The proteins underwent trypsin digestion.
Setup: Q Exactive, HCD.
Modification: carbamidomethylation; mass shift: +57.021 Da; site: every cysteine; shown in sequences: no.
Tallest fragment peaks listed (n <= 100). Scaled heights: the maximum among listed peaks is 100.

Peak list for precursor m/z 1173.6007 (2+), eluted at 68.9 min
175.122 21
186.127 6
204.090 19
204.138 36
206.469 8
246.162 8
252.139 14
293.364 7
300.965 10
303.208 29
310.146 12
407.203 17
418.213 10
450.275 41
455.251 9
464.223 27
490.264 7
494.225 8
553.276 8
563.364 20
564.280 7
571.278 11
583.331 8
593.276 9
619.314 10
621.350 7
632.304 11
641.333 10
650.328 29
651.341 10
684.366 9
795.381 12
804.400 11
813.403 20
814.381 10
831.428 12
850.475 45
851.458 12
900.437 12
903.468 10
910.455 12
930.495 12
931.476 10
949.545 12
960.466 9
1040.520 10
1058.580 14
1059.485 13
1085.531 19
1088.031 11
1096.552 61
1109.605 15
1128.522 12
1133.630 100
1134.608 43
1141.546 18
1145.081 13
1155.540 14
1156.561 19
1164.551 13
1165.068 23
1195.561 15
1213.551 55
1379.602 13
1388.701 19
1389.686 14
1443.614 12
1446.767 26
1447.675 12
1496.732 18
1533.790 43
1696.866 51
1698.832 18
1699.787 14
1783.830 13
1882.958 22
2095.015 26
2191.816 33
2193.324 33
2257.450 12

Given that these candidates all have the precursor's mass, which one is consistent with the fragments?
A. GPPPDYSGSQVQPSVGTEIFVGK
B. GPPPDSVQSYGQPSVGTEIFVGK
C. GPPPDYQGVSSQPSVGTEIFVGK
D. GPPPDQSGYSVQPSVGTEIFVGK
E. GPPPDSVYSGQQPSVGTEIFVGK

E; GPPPDSVYSGQQPSVGTEIFVGK. For the b and y ions, the match counts are 14 for A, 15 for B, 14 for C, 14 for D and 17 for E.

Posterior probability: 99%
Fragment annotation:
204.138 y2
303.208 y3
450.275 y4
563.364 y5
850.475 y8
949.545 y9
1133.630 y11
1446.767 y14
1533.790 y15
1696.866 y16
1882.958 y18
2095.015 y20
1096.552 y21^2
1145.081 y22^2
252.139 b3
464.223 b5
650.328 b7
1213.551 b12
1496.732 b15
1783.830 b18
186.127 y2-18
1088.031 y21-17^2
632.304 b7-18
795.381 b8-18
1195.561 b12-18
1379.602 b14-18
1165.068 parent-17^2
494.225 internal-PPPDS
571.278 internal-PSVGTE